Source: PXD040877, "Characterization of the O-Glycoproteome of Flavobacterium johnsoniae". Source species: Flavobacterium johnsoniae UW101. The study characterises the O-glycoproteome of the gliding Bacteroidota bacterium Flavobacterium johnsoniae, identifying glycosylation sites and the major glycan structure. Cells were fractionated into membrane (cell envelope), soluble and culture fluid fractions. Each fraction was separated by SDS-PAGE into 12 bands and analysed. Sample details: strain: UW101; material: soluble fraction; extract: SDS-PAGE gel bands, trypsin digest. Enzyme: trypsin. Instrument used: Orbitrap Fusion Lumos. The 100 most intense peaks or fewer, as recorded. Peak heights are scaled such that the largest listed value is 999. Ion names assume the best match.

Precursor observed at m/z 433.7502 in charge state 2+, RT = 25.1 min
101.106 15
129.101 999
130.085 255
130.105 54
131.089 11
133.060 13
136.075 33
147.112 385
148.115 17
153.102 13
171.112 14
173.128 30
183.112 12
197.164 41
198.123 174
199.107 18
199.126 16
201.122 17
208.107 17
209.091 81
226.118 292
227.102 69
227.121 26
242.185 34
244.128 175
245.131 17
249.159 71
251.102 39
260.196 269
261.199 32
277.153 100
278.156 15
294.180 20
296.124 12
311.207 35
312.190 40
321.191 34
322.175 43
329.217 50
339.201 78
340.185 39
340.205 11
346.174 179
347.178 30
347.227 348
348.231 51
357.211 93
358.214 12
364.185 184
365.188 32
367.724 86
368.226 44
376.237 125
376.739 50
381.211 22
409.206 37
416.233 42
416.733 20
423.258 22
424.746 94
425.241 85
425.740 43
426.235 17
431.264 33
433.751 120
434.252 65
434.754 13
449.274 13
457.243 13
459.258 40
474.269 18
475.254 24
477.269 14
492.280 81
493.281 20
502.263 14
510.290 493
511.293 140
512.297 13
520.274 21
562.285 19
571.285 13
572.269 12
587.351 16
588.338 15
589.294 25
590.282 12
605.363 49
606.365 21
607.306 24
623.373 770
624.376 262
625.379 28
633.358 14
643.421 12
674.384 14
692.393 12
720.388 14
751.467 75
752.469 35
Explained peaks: 147.11 y1, 510.29 y4, 623.37 y5, 312.19 y5++, 751.47 y6, 376.24 y6++, 244.13 b2, 357.21 b3, 720.39 b6, 129.10 y1-H2O, 130.09 y1-NH3, 492.28 y4-H2O, 605.36 y5-H2O, 367.72 y6-NH3++, 226.12 b2-H2O, 227.10 b2-NH3, 339.20 b3-H2O, 340.19 b3-NH3, 329.22 a3, 692.39 a6, 424.75 p-H2O++, 425.24 p-NH3++, 433.75 p++, 242.19 int. KI, 346.17 int. TYV-H2O, 364.19 int. TYV, 477.27 int. ITYV, 101.11 immonium K, 136.08 immonium Y, 130.11 y1-H2O M+1, 131.09 y1-NH3 M+1, 148.12 y1 M+1, 227.12 b2-H2O M+1, 245.13 b2 M+1, 340.21 b3-H2O M+1, 347.18 int. TYV-H2O M+1, 358.21 b3 M+1, 365.19 int. TYV M+1, 368.23 y6-NH3++ M+1, 376.74 y6++ M+1, 425.74 p-NH3++ M+1, 434.25 p++ M+1, 434.75 p++ M+2, 493.28 y4-H2O M+1, 511.29 y4 M+1, 512.30 y4 M+2, 606.37 y5-H2O M+1, 624.38 y5 M+1, 625.38 y5 M+2, 752.47 y6 M+1
Suggested sequence: DKITYVK
Posterior probability: 0.55
Neutral mass: 865.486 Da